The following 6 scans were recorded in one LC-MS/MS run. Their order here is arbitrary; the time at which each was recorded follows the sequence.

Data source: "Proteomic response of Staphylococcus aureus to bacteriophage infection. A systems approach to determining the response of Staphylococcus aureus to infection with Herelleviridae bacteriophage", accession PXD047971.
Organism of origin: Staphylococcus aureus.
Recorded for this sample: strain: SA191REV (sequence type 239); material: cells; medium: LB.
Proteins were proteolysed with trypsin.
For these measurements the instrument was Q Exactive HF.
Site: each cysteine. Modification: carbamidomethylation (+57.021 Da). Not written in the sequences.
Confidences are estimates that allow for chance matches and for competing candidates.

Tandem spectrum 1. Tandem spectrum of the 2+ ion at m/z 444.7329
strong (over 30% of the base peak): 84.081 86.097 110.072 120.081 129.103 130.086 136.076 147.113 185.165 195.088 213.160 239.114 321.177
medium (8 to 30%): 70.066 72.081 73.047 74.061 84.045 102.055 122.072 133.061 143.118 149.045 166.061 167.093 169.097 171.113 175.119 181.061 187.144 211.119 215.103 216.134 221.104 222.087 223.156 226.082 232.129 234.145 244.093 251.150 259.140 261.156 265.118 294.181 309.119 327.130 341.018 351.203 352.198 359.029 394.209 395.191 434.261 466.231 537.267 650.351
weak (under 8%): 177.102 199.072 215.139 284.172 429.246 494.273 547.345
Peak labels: 147.113 -> y(1) +K, 294.181 -> y(2) +F, 351.203 -> y(3) +G, 466.231 -> y(4) +N(+0.98), 537.267 -> y(5) +A, 650.351 -> y(6) +L, 394.209 -> y(7)^2 +H, 239.114 -> b(2) +TH, 352.198 -> b(3) +L, 129.103 -> y(1)-H2O, 130.086 -> y(1)-NH3, 221.104 -> b(2)-H2O, 74.061 -> a(1), 211.119 -> a(2), 244.093 -> internal AN(+0.98)G, 84.081 -> immonium K-NH3, 86.097 -> immonium L/I, 110.072 -> immonium H, 120.081 -> immonium F
Proposed sequence: THLAN(+0.98)GFK (99%)
Eluted at 41.3 min

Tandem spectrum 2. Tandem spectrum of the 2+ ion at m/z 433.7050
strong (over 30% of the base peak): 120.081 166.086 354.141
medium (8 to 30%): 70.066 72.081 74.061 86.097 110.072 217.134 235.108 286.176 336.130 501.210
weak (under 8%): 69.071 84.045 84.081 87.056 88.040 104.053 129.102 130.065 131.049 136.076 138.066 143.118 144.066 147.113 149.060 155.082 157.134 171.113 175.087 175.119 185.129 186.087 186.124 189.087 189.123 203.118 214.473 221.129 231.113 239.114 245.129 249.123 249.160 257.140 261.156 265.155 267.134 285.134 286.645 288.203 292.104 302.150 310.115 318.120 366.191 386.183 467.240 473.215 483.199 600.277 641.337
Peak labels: 166.086 -> y(1) +F, 267.134 -> y(2) +T, 354.141 -> b(3) +DTH, 501.210 -> b(4) +F, 600.277 -> b(5) +V, 249.123 -> y(2)-H2O, 336.130 -> b(3)-H2O, 483.199 -> b(4)-H2O, 88.040 -> a(1), 189.087 -> a(2), 473.215 -> a(4), 239.114 -> internal TH, 257.140 -> internal HF-CO, 285.134 -> internal HF, 386.183 -> internal THF, 72.081 -> immonium V, 74.061 -> immonium T, 110.072 -> immonium H, 120.081 -> immonium F
Proposed sequence: DTHFVTF (90%)
Eluted at 76.1 min

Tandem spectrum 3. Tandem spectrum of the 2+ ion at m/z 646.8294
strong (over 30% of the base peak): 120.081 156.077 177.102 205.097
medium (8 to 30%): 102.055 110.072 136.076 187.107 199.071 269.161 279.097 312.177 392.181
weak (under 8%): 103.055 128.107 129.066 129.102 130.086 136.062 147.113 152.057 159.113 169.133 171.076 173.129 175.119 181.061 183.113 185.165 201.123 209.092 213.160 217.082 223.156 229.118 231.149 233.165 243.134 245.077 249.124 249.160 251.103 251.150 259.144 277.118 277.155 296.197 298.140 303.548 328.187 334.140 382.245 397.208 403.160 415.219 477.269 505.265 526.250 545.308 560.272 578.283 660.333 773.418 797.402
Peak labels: 156.077 -> y(1) +H, 269.161 -> y(2) +L, 382.245 -> y(3) +L, 545.308 -> y(4) +Y, 660.333 -> y(5) +D, 773.418 -> y(6) +I, 205.097 -> b(2) +GF, 334.140 -> b(3) +E, 251.150 -> y(2)-H2O, 403.160 -> b(4)-H2O, 177.102 -> a(2), 159.113 -> internal SV-CO, 185.165 -> internal VI-CO, 187.107 -> internal SV, 199.071 -> internal ES-H2O, 201.123 -> internal ID-CO, 213.160 -> internal VI, 217.082 -> internal ES, 229.118 -> internal ID, 249.124 -> internal FE-CO, 249.160 -> internal YL-CO, 251.103 -> internal DY-CO, 277.118 -> internal FE, 277.155 -> internal YL, 279.097 -> internal DY, 328.187 -> internal VID, 392.181 -> internal IDY, 415.219 -> internal SVID, 505.265 -> internal IDYL, 102.055 -> immonium E, 110.072 -> immonium H, 120.081 -> immonium F, 136.076 -> immonium Y
Proposed sequence: GFESVIDYLLH (99%)
Eluted at 118.0 min

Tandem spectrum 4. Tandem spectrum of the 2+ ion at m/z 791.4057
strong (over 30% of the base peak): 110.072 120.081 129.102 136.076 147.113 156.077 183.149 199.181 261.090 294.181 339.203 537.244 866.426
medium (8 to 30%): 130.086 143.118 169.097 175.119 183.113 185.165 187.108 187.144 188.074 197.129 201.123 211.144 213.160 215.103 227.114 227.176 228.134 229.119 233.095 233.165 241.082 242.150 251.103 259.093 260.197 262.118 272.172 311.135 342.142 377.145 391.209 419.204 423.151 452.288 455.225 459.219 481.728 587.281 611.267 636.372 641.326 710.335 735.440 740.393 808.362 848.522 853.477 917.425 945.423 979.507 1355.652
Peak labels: 147.113 -> y(1) +K, 294.181 -> y(2) +F, 611.267 -> y(5) +SDD, 710.335 -> y(6) +V, 866.426 -> y(8) +GV, 979.507 -> y(9) +L, 1355.652 -> y(13), 227.176 -> b(2) +II, 129.102 -> y(1)-H2O, 130.086 -> y(1)-NH3, 199.181 -> a(2), 228.134 -> internal IGG, 262.118 -> internal GGF, 377.145 -> internal GGFD, 120.081 -> immonium F
Proposed sequence: IIGGFDLGVVSDDFK (90%)
Eluted at 102.1 min

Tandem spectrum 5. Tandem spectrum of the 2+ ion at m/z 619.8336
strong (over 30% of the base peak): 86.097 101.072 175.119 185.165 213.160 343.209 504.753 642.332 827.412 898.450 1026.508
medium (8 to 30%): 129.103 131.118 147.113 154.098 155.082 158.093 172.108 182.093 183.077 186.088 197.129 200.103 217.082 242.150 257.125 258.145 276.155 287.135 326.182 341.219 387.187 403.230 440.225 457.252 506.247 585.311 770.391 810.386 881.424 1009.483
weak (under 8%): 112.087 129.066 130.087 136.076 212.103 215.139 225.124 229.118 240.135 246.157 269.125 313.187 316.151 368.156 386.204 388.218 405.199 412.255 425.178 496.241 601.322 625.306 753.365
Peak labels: 175.119 -> y(1) +R, 246.157 -> y(2) +A, 343.209 -> y(3) +P, 457.252 -> y(4) +N, 585.311 -> y(5) +Q, 642.332 -> y(6) +G, 770.391 -> y(7) +Q, 827.412 -> y(8) +G, 898.450 -> y(9) +A, 1026.508 -> y(10) +Q, 213.160 -> b(2) +VL, 341.219 -> b(3) +Q, 412.255 -> b(4) +A, 158.093 -> y(1)-NH3, 326.182 -> y(3)-NH3, 440.225 -> y(4)-NH3, 625.306 -> y(6)-NH3, 753.365 -> y(7)-NH3, 810.386 -> y(8)-NH3, 881.424 -> y(9)-NH3, 1009.483 -> y(10)-NH3, 185.165 -> a(2), 129.066 -> internal AG, 172.108 -> internal QA-CO, 186.088 -> internal GQ, 200.103 -> internal QA, 212.103 -> internal NP, 242.150 -> internal LQ, 257.125 -> internal QAG, 313.187 -> internal LQA, 86.097 -> immonium L/I, 101.072 -> immonium Q, 112.087 -> immonium R-NH3
Proposed sequence: VLQAGQGQNPAR (99%)
Eluted at 37.6 min

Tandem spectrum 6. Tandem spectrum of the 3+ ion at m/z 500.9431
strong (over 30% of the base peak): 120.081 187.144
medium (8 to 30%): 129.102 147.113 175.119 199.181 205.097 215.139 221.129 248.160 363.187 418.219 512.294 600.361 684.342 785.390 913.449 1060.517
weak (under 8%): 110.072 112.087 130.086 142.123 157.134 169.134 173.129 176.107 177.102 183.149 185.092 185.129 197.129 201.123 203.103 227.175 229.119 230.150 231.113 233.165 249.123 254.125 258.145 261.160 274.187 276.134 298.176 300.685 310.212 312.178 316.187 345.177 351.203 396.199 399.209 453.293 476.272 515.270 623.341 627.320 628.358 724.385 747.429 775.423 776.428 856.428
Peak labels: 175.119 -> y(1) +R, 312.178 -> y(2) +H, 399.209 -> y(3) +S, 512.294 -> y(4) +L, 627.320 -> y(5) +D, 684.342 -> y(6) +G, 785.390 -> y(7) +T, 856.428 -> y(8) +A, 913.449 -> y(9) +G, 1060.517 -> y(10) +F, 227.175 -> b(2) +LI, 310.212 -> b(3)-H2O, 199.181 -> a(2), 173.129 -> internal LS-CO, 177.102 -> internal FG-CO, 187.144 -> internal IT-CO, 197.129 -> internal IT-H2O, 201.123 -> internal LS, 205.097 -> internal FG, 215.139 -> internal IT, 229.119 -> internal DL, 233.165 -> internal IF-CO, 261.160 -> internal IF, 276.134 -> internal FGA, 110.072 -> immonium H, 112.087 -> immonium R-NH3, 120.081 -> immonium F
Proposed sequence: LITIFGATGDLSHR (99%)
Eluted at 84.0 min